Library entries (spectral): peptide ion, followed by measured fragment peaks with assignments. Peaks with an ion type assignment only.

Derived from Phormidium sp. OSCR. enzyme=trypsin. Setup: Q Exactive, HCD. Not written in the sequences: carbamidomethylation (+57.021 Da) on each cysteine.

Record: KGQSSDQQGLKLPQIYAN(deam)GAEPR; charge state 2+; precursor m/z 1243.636
<peaks>
2215.0847 [8] [b(21)]
2197.1011 [1] [b(21)-H2O]
1957.9972 [36] [b(18)]
1940.9791 [3] [b(18)-NH3]
1884.0100 [7] [y(17)]
1842.9543 [5] [b(17)]
1755.9116 [1] [y(16)]
1627.8928 [4] [y(15)]
1608.8790 [4] [b(15)]
1495.7960 [1] [b(14)]
1457.7841 [6] [y(13)]
1329.6775 [14] [y(12)]
1270.6720 [19] [b(12)]
1252.6648 [10] [b(12)-H2O]
1235.1259 [22] [precursor-NH3++]
1234.6387 [12] [precursor-H2O++]
1216.5941 [38] [y(11)]
1199.5782 [1] [y(11)-NH3]
1179.5997 [3] [y(22)++]
1157.5884 [10] [b(11)]
1029.4976 [7] [b(10)]
878.3959 [8] [y(8)]
859.3903 [5] [b(8)]
731.3417 [1] [b(7)]
715.3343 [5] [y(7)]
644.2988 [12] [y(6)]
626.2938 [3] [y(6)-H2O]
603.2729 [17] [b(6)]
529.2724 [100] [y(5)]
272.1711 [38] [y(2)]
255.1453 [1] [y(2)-NH3]
175.1190 [5] [y(1)]
</peaks>
Probability: 99%

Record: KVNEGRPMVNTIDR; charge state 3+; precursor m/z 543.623
<peaks>
945.4760 [35] [y(8)]
750.8821 [64] [y(13)++]
742.3602 [3] [y(13)-NH3++]
727.8648 [3] [b(13)++]
717.3882 [10] [y(6)]
701.3480 [100] [y(12)++]
692.8414 [9] [y(12)-NH3++]
644.3301 [10] [y(11)++]
618.3158 [6] [y(5)]
601.2877 [3] [y(5)-NH3]
579.8060 [26] [y(10)++]
537.9462 [4] [precursor-NH3+++]
504.2769 [10] [y(4)]
473.2405 [4] [y(8)++]
457.2138 [12] [NEGR internal]
403.2260 [4] [y(3)]
342.6924 [3] [b(6)++]
273.1191 [11] [y(2)-NH3]
244.0935 [3] [NE internal]
229.1000 [3] [PM internal]
228.1709 [9] [b(2)]
216.0964 [4] [NT internal]
211.1437 [11] [b(2)-NH3]
210.1600 [3] [b(2)-H2O]
175.1188 [89] [y(1)]
158.0927 [6] [y(1)-NH3]
157.1081 [3] [y(1)-H2O]
</peaks>
Probability: 99%

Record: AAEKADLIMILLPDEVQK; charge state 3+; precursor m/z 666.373
<peaks>
1169.6558 [3] [b(11)]
1056.5746 [20] [b(10)]
943.4902 [56] [b(9)]
941.5298 [17] [y(8)]
828.4470 [32] [y(7)]
812.4518 [48] [b(8)]
715.3621 [100] [y(6)]
699.3653 [18] [b(7)]
569.2551 [9] [b(6)-NH3]
503.2830 [9] [y(4)]
472.2499 [8] [b(9)++]
441.1987 [14] [PDEV internal]
374.2407 [11] [y(3)]
358.1834 [13] [y(6)++]
357.1769 [3] [EVQ internal]
342.1294 [13] [PDE internal]
300.1574 [3] [ADL internal]
275.1720 [11] [y(2)]
258.1447 [9] [y(2)-NH3]
257.1602 [3] [y(2)-H2O]
147.1129 [11] [y(1)]
</peaks>
Probability: 99%